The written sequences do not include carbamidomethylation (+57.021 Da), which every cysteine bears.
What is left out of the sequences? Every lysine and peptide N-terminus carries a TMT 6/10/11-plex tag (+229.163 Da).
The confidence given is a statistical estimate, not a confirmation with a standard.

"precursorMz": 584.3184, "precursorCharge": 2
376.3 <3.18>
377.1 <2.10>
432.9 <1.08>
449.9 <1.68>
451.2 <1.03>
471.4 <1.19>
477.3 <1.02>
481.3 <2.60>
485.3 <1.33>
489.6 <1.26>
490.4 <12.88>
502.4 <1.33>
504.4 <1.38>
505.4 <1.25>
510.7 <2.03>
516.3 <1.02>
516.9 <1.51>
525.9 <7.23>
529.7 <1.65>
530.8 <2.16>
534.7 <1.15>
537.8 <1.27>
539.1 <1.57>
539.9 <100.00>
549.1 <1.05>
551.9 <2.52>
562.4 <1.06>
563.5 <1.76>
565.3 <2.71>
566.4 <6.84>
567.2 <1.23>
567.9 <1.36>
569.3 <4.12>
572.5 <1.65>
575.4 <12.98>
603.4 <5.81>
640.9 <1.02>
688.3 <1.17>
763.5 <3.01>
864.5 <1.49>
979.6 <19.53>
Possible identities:
  FLICTDVA (confident)
Elemental formula: C50[13C]4H87N10[15N]O15S
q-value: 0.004
From protein: ATP-dependent RNA helicase DDX1 (DDX1, Q92499)
Cleavage: one end was not made by the enzyme
Order not shown by the fragments: F1-L2, T5-D6, V7-A8
Marked peaks:
| m/z | ion |
|---|---|
| 490.4 | b(2) |
| 565.3 | y(5) |
| 603.4 | b(3) |
| 763.5 | b(4) |
| 979.6 | b(6) |

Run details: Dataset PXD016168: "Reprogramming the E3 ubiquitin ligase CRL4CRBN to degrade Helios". Material from Homo sapiens was analysed. Conditions of this sample: run type: fraction series; strain: Jurkat; material: cells; health: T-cell acute lymphoblastic leukemia cell line; time: 4 hours; tmt channels: vehicle (DMSO) x3, ALV1 1 µM, ALV2 1 µM; fraction: 21. Digestion of the proteins employed trypsin. Fragmentation: CID; instrument: Orbitrap Fusion Lumos. Low-resolution MS/MS; allow 0.5 m/z on fragment masses.